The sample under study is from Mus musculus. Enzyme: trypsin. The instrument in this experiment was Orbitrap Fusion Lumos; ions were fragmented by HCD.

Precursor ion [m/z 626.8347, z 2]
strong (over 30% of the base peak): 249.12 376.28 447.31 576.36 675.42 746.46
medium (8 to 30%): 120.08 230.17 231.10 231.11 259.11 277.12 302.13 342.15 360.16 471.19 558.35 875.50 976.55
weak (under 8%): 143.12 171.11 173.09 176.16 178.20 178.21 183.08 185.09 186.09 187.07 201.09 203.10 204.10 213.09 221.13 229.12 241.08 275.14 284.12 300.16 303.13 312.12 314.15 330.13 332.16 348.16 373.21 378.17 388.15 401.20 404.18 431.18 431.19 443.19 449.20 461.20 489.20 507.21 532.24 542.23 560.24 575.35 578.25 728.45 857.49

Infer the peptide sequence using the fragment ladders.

A neutral mass of 1251.655 Da follows from the precursor at m/z 626.8347 with charge 2+.

y ladder, starting at 19.018 for water plus a proton, read from the C-terminus:
y1 376.28: +357.26 = K(+229.16)
y2 447.31: +71.03 = A
y3 576.36: +129.05 = E
y4 675.42: +99.06 = V
y5 746.46: +71.04 = A
y6 875.50: +129.04 = E
y7 976.55: +101.05 = T
Mass difference, last y ion to MH+: 276.11 = a mass that would fit E + F

The b series is read from the N-terminus and starts from a proton (1.007):
b2 277.12: +276.11 = a mass that would fit E + F
b3 378.17: +101.05 = T
b4 507.21: +129.04 = E
b5 578.25: +71.04 = A

The steps fix <gap 276.11>TEAVEAK[TMT6plex], where a mass stands for residues that they leave open.

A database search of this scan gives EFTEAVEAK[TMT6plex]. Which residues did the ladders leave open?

276.11 Da is EF, whose residues add up to 276.111.
Total: 1251.655 Da calculated, 1251.655 Da from the precursor.

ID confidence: 99%
Fragment assignments:
y1 376.28
y2 447.31
y3 576.36
y4 675.42
y5 746.46
y6 875.50
y7 976.55
b2 277.12
b3 378.17
b4 507.21
b5 578.25
y3-H2O 558.35
y5-H2O 728.45
y6-H2O 857.49
b2-H2O 259.11
b3-H2O 360.16
b4-H2O 489.20
b5-H2O 560.24
a2 249.12
int(AV-CO) 143.12
int(AV) 171.11
int(EA-CO) 173.09
int(EA-H2O) 183.08
int(EA) 201.09
int(TE-CO) 203.10
int(TE-H2O) 213.09
int(VE) 229.12
int(TE) 231.10
int(TEA-H2O) 284.12
int(EAV) 300.16
int(TEA) 302.13
int(TEAV) 401.20
int(FTEA) 449.20
immonium F 120.08
cleaved tag 230.17